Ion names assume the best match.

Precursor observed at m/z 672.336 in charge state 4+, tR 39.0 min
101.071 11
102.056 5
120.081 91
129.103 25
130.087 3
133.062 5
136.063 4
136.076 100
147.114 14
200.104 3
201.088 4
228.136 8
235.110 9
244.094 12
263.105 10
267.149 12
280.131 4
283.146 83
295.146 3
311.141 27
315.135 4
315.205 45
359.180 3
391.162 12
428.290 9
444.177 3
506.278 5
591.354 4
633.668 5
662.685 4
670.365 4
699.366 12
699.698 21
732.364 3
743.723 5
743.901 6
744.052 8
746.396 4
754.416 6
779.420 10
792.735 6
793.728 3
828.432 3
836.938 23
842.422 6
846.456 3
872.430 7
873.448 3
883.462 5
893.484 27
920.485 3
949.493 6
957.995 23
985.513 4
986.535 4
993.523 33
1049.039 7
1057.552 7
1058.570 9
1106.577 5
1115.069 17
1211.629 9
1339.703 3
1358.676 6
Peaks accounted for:
  136.076 imm Y
  120.081 imm F
  283.146 a2
  315.205 y3
  993.523 y17++
  311.141 b2
  893.484 y15++
  129.103 y1-H2O
  957.995 y16++
  836.938 y14++
  1115.069 y19++
  147.114 y1
  391.162 internal FDQ
  244.094 internal DQ
  267.149 internal FF-CO
  101.071 imm Q
  263.105 internal FD
  779.420 y13++
  428.290 y4
  1211.629 y10
  235.110 internal FD-CO
  744.052 y19+++ M+1
  1049.039 y18-NH3++
  1057.552 y18++
  743.901 y12++
  754.416 y6
  949.493 y16-NH3++
  792.735 y20+++
  102.056 imm E
  506.278 y8++
  743.723 y19+++
  883.462 y7
  315.135 internal DQA
  591.354 y5
  670.365 y11++
  662.685 y17+++
  201.088 internal AE
  444.177 internal DQAE
  200.104 internal QA
  295.146 internal FF
  828.432 y14-NH3++
  130.087 y1-NH3
First choice: YFFDQAELDAFKAEKEYYLPAK, 99%
Mods: none
Molecular formula: C129H180N26O37
Source protein: DUF169 domain-containing protein (C3Y92_03800, A0A4P6HJ04)
Position in protein: 28-49

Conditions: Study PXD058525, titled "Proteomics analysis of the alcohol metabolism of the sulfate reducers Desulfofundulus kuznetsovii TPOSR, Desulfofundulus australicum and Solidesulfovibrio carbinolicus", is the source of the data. Recorded for this sample: material: cells; genotype: wild type; treatment: electron donor: methanol; dose: 20 mM; medium: sulfate basal medium with cobalt and vitamin B12; time: mid-exponential phase. Digestion was done with trypsin. Spectra were acquired by HCD fragmentation; the instrument was Orbitrap Exploris 480.